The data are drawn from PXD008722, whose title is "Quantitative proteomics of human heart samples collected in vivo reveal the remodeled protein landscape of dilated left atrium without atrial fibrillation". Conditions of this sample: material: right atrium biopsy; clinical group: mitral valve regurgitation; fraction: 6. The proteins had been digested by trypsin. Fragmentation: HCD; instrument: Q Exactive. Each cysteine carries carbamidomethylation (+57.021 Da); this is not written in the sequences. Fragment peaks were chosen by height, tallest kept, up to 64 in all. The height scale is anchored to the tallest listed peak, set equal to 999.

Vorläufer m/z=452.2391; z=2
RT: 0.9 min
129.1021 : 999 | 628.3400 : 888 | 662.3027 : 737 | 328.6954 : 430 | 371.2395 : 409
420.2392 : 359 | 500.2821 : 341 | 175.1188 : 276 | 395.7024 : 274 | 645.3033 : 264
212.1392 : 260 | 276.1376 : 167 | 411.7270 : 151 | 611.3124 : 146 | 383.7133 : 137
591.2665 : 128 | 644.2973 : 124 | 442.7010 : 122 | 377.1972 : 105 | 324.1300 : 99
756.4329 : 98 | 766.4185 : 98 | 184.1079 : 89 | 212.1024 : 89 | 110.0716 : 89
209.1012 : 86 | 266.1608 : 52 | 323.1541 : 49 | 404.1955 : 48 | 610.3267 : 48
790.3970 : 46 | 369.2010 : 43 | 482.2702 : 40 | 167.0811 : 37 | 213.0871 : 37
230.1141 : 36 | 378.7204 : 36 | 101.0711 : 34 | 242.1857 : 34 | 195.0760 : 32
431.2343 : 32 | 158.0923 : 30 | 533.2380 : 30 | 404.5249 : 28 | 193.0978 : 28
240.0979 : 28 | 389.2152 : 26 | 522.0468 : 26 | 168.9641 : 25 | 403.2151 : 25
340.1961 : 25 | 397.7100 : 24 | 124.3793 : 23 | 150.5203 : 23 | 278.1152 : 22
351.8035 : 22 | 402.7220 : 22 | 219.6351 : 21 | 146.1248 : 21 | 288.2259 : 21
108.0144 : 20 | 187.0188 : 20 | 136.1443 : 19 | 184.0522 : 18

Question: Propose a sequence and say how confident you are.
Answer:
#1 M(ox)KQEPVR (very strong, 99%)

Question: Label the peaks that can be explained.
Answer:
101.0711	Imm-Q
158.0923	y1-NH3
175.1188	y1
212.1392	b2-CH4SO
276.1376	b2
340.1961	b3-CH4SO
371.2395	y3
378.7204	y6(2+)
404.1955	b3
420.2392	p-CH4SO(2+)
482.2702	y4-H2O
500.2821	y4
533.2380	b4
610.3267	y5-H2O
611.3124	y5-NH3
628.3400	y5
756.4329	y6

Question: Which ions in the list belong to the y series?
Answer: y1, y3, y4, y5 and y6.

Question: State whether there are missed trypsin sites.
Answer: 1 (after K2).